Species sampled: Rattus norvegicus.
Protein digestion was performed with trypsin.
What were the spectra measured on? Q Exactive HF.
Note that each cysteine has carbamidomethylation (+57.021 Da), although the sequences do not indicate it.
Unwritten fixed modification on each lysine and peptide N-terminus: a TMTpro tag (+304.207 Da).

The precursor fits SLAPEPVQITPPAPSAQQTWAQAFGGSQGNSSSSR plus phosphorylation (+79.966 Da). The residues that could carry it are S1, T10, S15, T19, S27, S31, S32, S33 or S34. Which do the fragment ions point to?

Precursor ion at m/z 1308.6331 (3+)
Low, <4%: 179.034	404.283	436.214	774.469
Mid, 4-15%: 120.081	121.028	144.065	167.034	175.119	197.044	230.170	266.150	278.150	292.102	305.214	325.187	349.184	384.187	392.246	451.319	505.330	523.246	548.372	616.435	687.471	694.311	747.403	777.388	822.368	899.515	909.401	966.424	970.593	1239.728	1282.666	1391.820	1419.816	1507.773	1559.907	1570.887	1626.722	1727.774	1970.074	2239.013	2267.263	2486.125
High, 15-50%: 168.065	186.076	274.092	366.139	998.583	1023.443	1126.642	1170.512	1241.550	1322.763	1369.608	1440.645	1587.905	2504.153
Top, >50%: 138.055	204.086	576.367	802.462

The ions y(22)+ at 2239.013 and y(25)+ at 2504.153 fit T10 and not S15. The observation of b(3)+ at 576.367, b(5)+ at 802.462 and b(7)+ at 998.583 is consistent with T10 and inconsistent with S1. The observation of y(17)+ at 1727.774, y(22)+ at 2239.013 and y(25)+ at 2504.153 is consistent with T10 and inconsistent with T19. T10 bears the modification, and the peptide is SLAPEPVQIT(+79.97)PPAPSAQQTWAQAFGGSQGNSSSSR.

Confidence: 99%
Ions assigned:
- immonium F, 120.08
- y(1)+, 175.12
- int PPA, 266.15
- intact tag, 305.21
- int PVQ, 325.19
- y(3)+, 349.18
- int PSAQ, 384.19
- b(1)+, 392.25
- y(4)+, 436.21
- b(2)+, 505.33
- y(5)+, 523.25
- a(3)+, 548.37
- b(3)+, 576.37
- y(7)+, 694.31
- a(5)+, 774.47
- b(5)+, 802.46
- y(8)+, 822.37
- b(6)+, 899.52
- y(9)+, 909.40
- y(10)+, 966.42
- a(7)+, 970.59
- b(7)+, 998.58
- y(11)+, 1023.44
- b(8)+, 1126.64
- y(12)+, 1170.51
- b(9)+, 1239.73
- y(13)+, 1241.55
- b(10)-H3PO4+, 1322.76
- y(14)+, 1369.61
- b(11)-H3PO4+, 1419.82
- y(15)+, 1440.65
- b(13)-H3PO4+, 1587.91
- y(16)+, 1626.72
- y(17)+, 1727.77
- y(22)+, 2239.01
- y(25)-H2O+, 2486.13
- y(25)+, 2504.15